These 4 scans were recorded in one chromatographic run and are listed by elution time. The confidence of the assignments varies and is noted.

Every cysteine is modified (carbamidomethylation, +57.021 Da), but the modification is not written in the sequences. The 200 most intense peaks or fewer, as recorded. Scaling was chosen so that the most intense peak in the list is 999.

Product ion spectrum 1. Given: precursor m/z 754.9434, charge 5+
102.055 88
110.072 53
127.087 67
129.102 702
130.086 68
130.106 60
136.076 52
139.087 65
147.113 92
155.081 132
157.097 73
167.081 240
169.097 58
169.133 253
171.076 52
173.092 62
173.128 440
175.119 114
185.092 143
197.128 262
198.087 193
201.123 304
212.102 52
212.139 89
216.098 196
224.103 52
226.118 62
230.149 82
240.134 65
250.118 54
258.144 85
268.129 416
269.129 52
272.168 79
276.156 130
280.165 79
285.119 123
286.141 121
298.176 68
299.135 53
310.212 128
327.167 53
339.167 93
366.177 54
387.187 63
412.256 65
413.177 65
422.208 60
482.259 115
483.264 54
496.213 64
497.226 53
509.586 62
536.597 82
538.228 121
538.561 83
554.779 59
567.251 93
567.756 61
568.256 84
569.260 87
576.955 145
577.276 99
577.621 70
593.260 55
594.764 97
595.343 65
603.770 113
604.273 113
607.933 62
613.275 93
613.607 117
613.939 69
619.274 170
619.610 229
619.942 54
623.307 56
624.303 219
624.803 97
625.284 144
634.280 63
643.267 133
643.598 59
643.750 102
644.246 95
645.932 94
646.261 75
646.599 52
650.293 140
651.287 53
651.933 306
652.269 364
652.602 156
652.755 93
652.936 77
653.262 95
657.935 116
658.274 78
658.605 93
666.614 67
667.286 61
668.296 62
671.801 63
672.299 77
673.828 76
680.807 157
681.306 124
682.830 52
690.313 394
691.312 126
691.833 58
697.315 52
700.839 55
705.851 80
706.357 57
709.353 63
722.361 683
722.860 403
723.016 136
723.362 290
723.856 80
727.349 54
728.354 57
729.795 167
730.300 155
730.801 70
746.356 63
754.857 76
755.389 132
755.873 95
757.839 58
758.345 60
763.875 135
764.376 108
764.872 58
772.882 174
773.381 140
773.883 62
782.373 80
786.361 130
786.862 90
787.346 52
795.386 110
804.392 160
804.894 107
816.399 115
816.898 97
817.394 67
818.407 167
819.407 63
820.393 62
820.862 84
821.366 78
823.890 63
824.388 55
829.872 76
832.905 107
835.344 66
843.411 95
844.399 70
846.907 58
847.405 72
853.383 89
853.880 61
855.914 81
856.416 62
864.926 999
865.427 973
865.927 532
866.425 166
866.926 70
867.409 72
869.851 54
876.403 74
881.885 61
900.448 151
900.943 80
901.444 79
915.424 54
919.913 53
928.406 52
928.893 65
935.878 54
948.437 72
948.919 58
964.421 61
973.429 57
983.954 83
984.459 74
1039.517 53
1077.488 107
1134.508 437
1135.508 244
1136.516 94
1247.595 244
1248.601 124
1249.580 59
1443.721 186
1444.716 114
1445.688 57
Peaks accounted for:
ion	m/z
y1 +K	147.113
y2 +E	276.156
y5 +GME	593.260
y6 +P	690.313
y7 +K	818.407
y10 +GSD	1077.488
y11 +G	1134.508
y12 +I	1247.595
y12++	624.303
y13++ +V	673.828
y14 +P	1443.721
y14++	722.361
y15++ +T	772.882
y16++ +S	816.399
y17++ +P	864.926
y17+++	576.955
y18++ +A	900.448
b2 +KT	230.149
b8++	497.226
b10++ +SG	569.260
b11++ +S(ph)	652.755
b13++ +PG	729.795
b15+++ +PG	538.228
b16++ +G	835.344
b18++ +SN	935.878
b19+++ +T	657.935
y1-H2O	129.102
y1-NH3	130.086
y2-H2O	258.144
y3-H2O	387.187
y6-H2O	672.299
y8-H2O	915.424
y15-H2O++	763.875
y17-H2O++	855.914
b2-H2O	212.139
b4-H3PO4	412.256
b7-H2O	844.399
b11-H3PO4++	603.770
b11-H2O++	643.750
b13-H3PO4++	680.807
b15-H3PO4++	757.839
b16-H3PO4++	786.361
b17-H3PO4++	829.872
b17-H2O++	869.851
internal PG-CO	127.087
internal PG	155.081
internal PS-CO	157.097
internal PS-H2O	167.081
internal AP	169.097
internal PV-CO	169.133
internal TA	173.092
internal PS	185.092
internal PV	197.128
internal NT-H2O	198.087
internal GPG	212.102
internal NT	216.098
internal PST-H2O	268.129
internal TPV-H2O	280.165
internal PST	286.141
internal TPV	298.176
internal PGGS	299.135
internal PVI	310.212
internal PGPGG	366.177
internal PGGSN	413.177
internal PSTPV	482.259
internal S(ph)IKS	496.213
internal PSTPVI	595.343
Imm-E	102.055
Imm-H	110.072
y1-H2O 13C	130.106
internal PST-H2O 13C	269.129
internal PSTPV 13C	483.264
b15+++ 13C	538.561
b11-H3PO4++ 13C	604.273
y12++ 13C	624.803
b11-H2O++ 13C	644.246
b11++ 13C	653.262
b19+++ 13C	658.274
b19+++ 13C2	658.605
b13-H3PO4++ 13C	681.306
y6 13C	691.312
y14++ 13C	722.860
y14++ 13C2	723.362
b13++ 13C	730.300
b13++ 13C2	730.801
b15-H3PO4++ 13C	758.345
y15-H2O++ 13C	764.376
y15-H2O++ 13C2	764.872
y15++ 13C	773.381
y15++ 13C2	773.883
b16-H3PO4++ 13C	786.862
y16++ 13C	816.898
y16++ 13C2	817.394
y7 13C	819.407
y17-H2O++ 13C	856.416
y17++ 13C	865.427
y17++ 13C2	865.927
y17++ 13C3	866.425
y18++ 13C	900.943
y18++ 13C2	901.444
y11 13C	1135.508
y11 13C2	1136.516
y12 13C	1248.601
y14 13C	1444.716
Plausible peptides: {"KTS(ph)IKSHMSGS(ph)PGPGGSNTAPSTPVIGGSDKPGMEEK": 0.45, "KTSIKS(ph)HMSGS(ph)PGPGGSNTAPSTPVIGGSDKPGMEEK": 0.20, "KTSIKSHMS(ph)GS(ph)PGPGGSNTAPSTPVIGGSDKPGMEEK": 0.10, "KTS(ph)IKSHMS(ph)GSPGPGGSNTAPSTPVIGGSDKPGMEEK": 0.05}

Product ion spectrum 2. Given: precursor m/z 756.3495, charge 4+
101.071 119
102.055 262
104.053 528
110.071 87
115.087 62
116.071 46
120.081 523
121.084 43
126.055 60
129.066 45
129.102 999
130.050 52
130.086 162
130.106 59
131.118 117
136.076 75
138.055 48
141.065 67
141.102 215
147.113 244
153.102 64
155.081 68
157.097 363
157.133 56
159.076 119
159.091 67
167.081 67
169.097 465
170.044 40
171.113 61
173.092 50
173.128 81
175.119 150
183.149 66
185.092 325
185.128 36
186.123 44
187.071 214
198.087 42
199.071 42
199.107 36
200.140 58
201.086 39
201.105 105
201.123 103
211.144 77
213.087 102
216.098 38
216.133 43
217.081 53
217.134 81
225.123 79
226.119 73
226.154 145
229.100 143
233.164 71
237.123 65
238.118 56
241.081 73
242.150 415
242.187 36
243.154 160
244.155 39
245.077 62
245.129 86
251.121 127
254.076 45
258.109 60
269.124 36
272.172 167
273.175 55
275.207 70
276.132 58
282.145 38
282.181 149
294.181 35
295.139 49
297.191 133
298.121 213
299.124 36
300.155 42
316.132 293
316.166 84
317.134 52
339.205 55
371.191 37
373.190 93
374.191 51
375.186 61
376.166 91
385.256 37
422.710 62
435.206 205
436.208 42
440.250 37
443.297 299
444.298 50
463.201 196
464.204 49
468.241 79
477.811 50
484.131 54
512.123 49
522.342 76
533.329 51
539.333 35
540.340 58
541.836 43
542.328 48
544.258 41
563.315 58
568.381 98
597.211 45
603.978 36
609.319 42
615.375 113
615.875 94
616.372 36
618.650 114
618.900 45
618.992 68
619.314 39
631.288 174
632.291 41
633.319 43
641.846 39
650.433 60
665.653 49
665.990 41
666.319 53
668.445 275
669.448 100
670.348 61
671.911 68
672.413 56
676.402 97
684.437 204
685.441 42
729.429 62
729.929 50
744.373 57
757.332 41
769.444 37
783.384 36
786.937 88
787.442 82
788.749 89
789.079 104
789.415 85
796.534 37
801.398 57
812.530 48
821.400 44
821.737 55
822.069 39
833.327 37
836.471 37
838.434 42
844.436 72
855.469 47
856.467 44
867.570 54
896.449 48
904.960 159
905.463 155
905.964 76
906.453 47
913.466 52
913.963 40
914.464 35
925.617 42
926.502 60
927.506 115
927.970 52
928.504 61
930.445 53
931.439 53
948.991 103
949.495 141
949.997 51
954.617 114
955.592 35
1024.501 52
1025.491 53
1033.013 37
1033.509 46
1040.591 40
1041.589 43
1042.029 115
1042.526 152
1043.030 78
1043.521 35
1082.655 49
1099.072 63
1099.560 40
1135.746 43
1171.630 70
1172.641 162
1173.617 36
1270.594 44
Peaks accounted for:
ion	m/z
y1 +K	147.113
y2 +K	275.207
y4 +PA	443.297
y6 +PK	668.445
y7 +K	796.534
y8 +A	867.570
y9 +S	954.617
y9++	477.811
y10 +Q	1082.655
y10++	541.836
y11++ +F	615.375
y12++ +L	671.911
y13++ +D	729.429
y14++ +D	786.937
y15+++ +D	563.315
y16++ +S(ph)	927.970
b2 +SP	185.092
b3 +M	316.132
b4 +F	463.201
b6 +PA	631.288
b7 +L	744.373
b8 +G	801.398
b9 +E	930.445
y1-H2O	129.102
y1-NH3	130.086
y10-NH3++	533.329
b2-H2O	167.081
b3-H2O	298.121
b8-H2O	783.384
a2	157.097
a4	435.206
internal ALG	242.150
internal GEA	258.109
internal LGE-H2O	282.145
internal PAL	282.181
internal AKP	297.191
internal LGE	300.155
internal FPA	316.166
internal PALG	339.205
internal ALGE	371.191
internal PMF	376.166
internal PKPAK	522.342
internal PMFPA	544.258
Imm-Q	101.071
Imm-E	102.055
Imm-M	104.053
Imm-F	120.081
Imm-F 13C	121.084
y1-H2O 13C	130.106
internal ALG 13C	243.154
internal ALG 13C2	244.155
b3-H2O 13C	299.124
b3 13C	317.134
a4 13C	436.208
y4 13C	444.298
b4 13C	464.204
y11++ 13C	615.875
y11++ 13C2	616.372
b6 13C	632.291
y6 13C	669.448
y12++ 13C	672.413
y13++ 13C	729.929
y14++ 13C	787.442
Plausible peptides: {"SPMFPALGEAS(ph)S(ph)DDDLFQSAKPKPAKK": 0.99}
Theoretical neutral mass: 3021.3596 Da | Mass error: +3.1 ppm | Intensity explained: 47%

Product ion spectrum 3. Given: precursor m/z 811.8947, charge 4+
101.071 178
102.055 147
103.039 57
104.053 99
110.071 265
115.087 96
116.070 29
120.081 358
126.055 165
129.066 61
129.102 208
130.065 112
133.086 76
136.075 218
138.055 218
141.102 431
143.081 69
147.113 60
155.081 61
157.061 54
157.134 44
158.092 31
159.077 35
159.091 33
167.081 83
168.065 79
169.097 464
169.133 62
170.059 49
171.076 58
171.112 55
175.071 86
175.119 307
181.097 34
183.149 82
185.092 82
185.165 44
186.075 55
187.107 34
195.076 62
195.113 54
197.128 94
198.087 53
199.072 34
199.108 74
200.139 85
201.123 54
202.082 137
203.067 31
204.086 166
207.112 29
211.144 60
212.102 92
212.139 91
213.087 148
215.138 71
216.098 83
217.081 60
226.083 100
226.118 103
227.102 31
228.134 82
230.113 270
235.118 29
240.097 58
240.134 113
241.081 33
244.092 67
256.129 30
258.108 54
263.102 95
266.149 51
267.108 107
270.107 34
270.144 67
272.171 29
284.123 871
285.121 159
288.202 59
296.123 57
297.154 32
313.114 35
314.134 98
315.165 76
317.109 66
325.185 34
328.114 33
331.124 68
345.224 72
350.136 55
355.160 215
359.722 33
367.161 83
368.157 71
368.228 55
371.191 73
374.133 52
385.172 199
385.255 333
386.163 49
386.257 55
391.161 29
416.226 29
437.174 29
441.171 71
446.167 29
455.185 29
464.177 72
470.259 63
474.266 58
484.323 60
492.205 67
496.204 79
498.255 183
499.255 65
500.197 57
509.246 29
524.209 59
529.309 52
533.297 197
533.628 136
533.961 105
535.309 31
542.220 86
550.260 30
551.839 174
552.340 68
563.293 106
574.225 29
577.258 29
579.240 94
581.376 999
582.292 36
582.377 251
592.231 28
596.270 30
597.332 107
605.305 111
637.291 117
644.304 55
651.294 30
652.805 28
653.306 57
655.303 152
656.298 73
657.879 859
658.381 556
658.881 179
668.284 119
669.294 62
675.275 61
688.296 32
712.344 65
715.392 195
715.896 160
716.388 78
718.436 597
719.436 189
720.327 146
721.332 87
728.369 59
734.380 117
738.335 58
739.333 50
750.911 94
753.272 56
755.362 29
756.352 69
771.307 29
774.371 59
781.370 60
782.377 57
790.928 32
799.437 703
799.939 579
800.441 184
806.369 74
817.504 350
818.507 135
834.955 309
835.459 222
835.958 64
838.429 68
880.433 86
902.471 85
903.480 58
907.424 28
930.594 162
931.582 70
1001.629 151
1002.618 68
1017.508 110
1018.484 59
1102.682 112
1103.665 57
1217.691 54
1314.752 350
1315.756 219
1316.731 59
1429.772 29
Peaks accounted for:
ion	m/z
y1 +R	175.119
y2 +I	288.202
y3 +P	385.255
y4 +V	484.323
y5 +P	581.376
y6 +H	718.436
y6++	359.722
y7 +V	817.504
y8 +I	930.594
y9 +A	1001.629
y10 +T	1102.682
y10++	551.839
y10+++	368.228
y11 +D	1217.691
y12 +P	1314.752
y12++	657.879
y13 +D	1429.772
y13++	715.392
y14++ +A	750.911
y15++ +P	799.437
y15+++	533.297
y16++ +A	834.955
b2 +SS	175.071
y1-NH3	158.092
y15-NH3++	790.928
b2-H2O	157.061
b3-H3PO4	244.092
b4-H3PO4	331.124
internal AP-CO	141.102
internal AP	169.097
internal PV-CO	169.133
internal PI-CO	183.149
internal DP-CO	185.092
internal PV	197.128
internal SQ-H2O	198.087
internal DT-H2O	199.072
internal NI-CO	200.139
internal SN	202.082
internal DS	203.067
internal PI	211.144
internal QT-H2O	212.102
internal DP	213.087
internal TL	215.138
internal SQ	216.098
internal DT	217.081
internal NI	228.134
internal QT	230.113
internal HP	235.118
internal APA	240.134
internal FD	263.102
internal PAD	284.123
internal PDT-H2O	296.123
internal SNI-H2O	297.154
internal PDT	314.134
internal SNI	315.165
internal DSN	317.109
internal DPD	328.114
internal FDS	350.136
internal APAD	355.160
internal PDTA	385.172
internal QFD	391.161
internal FDSN	464.177
internal TQFD	492.205
internal PADPD	496.204
internal PDTAI	498.255
Imm-Q	101.071
Imm-H	110.071
Imm-F	120.081
y3 13C	386.257
internal PDTAI 13C	499.255
y15+++ 13C	533.628
y15+++ 13C2	533.961
y10++ 13C	552.340
y5 13C	582.377
y12++ 13C	658.381
y12++ 13C2	658.881
y13++ 13C	715.896
y6 13C	719.436
y15++ 13C	799.939
y15++ 13C2	800.441
y7 13C	818.507
y16++ 13C	835.459
y16++ 13C2	835.958
y12 13C	1315.756
Plausible peptides: {"SSS(ph)SQTLTQFDSNIAPADPDTAIVHPVPIR": 0.25, "SSSSQT(ph)LTQFDSNIAPADPDTAIVHPVPIR": 0.20, "SSSS(ph)QTLTQFDSNIAPADPDTAIVHPVPIR": 0.20, "SSSSQTLT(ph)QFDSNIAPADPDTAIVHPVPIR": 0.15}

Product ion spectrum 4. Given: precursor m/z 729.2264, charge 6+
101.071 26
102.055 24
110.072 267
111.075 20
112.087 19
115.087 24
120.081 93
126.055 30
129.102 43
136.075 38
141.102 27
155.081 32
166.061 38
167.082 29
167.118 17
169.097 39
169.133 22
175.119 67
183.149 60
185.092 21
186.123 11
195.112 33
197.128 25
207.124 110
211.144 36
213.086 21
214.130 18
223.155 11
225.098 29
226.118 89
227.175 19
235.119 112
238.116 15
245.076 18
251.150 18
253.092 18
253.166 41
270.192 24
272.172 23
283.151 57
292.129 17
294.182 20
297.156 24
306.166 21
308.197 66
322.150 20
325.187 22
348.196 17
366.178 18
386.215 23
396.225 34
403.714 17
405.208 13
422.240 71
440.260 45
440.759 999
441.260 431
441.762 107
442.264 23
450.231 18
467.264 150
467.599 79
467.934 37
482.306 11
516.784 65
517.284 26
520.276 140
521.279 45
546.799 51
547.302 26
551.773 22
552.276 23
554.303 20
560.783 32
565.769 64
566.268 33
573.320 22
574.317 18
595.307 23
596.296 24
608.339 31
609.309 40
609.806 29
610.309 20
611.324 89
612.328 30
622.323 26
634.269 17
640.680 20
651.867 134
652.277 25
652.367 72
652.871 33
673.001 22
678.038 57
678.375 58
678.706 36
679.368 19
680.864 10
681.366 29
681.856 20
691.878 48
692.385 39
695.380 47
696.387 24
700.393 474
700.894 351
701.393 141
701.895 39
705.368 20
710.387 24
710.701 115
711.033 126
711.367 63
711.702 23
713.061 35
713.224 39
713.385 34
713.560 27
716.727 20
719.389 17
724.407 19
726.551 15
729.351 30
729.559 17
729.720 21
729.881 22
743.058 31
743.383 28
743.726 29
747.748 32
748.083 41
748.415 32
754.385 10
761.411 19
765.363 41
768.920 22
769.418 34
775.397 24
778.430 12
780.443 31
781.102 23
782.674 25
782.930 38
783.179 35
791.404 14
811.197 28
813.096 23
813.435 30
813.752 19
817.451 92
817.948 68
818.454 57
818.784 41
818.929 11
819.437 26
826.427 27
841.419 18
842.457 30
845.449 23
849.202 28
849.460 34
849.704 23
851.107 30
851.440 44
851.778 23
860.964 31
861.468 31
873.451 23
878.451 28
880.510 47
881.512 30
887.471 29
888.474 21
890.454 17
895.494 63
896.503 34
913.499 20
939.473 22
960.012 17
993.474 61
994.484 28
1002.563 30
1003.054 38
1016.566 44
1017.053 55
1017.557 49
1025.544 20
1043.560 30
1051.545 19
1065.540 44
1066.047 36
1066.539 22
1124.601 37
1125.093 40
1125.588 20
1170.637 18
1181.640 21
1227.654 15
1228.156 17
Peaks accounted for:
ion	m/z
y1 +R	175.119
y4 +PGG	386.215
y6 +PQ	611.324
y6++	306.166
y8 +IR	880.510
y8++	440.759
y10++ +PD	546.799
y12++ +PI	651.867
y13++ +P	700.393
y13+++	467.264
y14++ +H	768.920
y15++ +P	817.451
y16++ +S	860.964
y21+++	747.748
b2 +RG	214.130
b6	652.277
b7 +L	765.363
b8 +L	878.451
b9 +D	993.474
b10++ +H	565.769
b18+++	673.001
b19++ +L	1065.540
b19+++	710.701
b20+++ +P	743.058
b21+++ +P	775.397
b22+++ +L	813.096
b23+++ +N	851.107
y13-NH3++	691.878
b3-H3PO4	283.151
b6-H3PO4	554.303
b6-H2O	634.269
b9-H3PO4	895.494
b10-H3PO4++	516.784
b11-H3PO4++	573.320
b13-H3PO4++	680.864
b18-H3PO4++	960.012
b19-H3PO4++	1016.566
internal PG	155.081
internal SP-H2O	167.082
internal PP-CO	167.118
internal LP-CO	183.149
internal SP	185.092
internal PP	195.112
internal PH-CO	207.124
internal LP	211.144
internal PD	213.086
internal HI-CO	223.155
internal DH-CO	225.098
internal PQ	226.118
internal LL	227.175
internal PH	235.119
internal HI	251.150
internal DH	253.092
internal IR	270.192
internal LPP	308.197
internal SPH	322.150
internal PLN	325.187
internal LDH	366.178
internal PPLN	422.240
internal PPIPD	520.276
internal PPLNVS	608.339
Imm-Q	101.071
Imm-H	110.072
Imm-R-NH3	112.087
Imm-F	120.081
Imm-H 13C	111.075
y8++ 13C	441.260
y8++ 13C2	441.762
y8++ 13C3	442.264
y13+++ 13C	467.599
y13+++ 13C2	467.934
b10-H3PO4++ 13C	517.284
internal PPIPD 13C	521.279
y10++ 13C	547.302
b10++ 13C	566.268
y6 13C	612.328
y12++ 13C	652.367
y12++ 13C2	652.871
y13-NH3++ 13C	692.385
y13++ 13C	700.894
y13++ 13C2	701.393
y13++ 13C3	701.895
b19+++ 13C	711.033
b19+++ 13C2	711.367
b19+++ 13C3	711.702
y21+++ 13C	748.083
y21+++ 13C2	748.415
y14++ 13C	769.418
b22+++ 13C	813.435
y15++ 13C	817.948
y15++ 13C2	818.454
b23+++ 13C	851.440
b23+++ 13C2	851.778
y16++ 13C	861.468
y8 13C	881.512
b9-H3PO4 13C	896.503
b9 13C	994.484
b19++ 13C	1066.047
Plausible peptides: {"RGS(ph)GTLLLDHISQTRPGFLPPLNVSPHPPIPDIRPQPGGR": 0.80, "RGSGT(ph)LLLDHISQTRPGFLPPLNVSPHPPIPDIRPQPGGR": 0.20}

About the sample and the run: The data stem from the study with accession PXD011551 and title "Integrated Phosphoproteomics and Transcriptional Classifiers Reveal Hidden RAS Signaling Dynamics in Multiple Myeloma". The sample comes from Homo sapiens. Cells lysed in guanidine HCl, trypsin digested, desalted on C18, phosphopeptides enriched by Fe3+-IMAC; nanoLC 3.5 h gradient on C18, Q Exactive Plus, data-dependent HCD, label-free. Recorded for this sample: health: multiple myeloma; strain: AMO-1; extract: phosphopeptide enrichment (Fe3+-IMAC). The peptides come from proteins digested with trypsin. Data were collected with HCD fragmentation on Q Exactive Plus.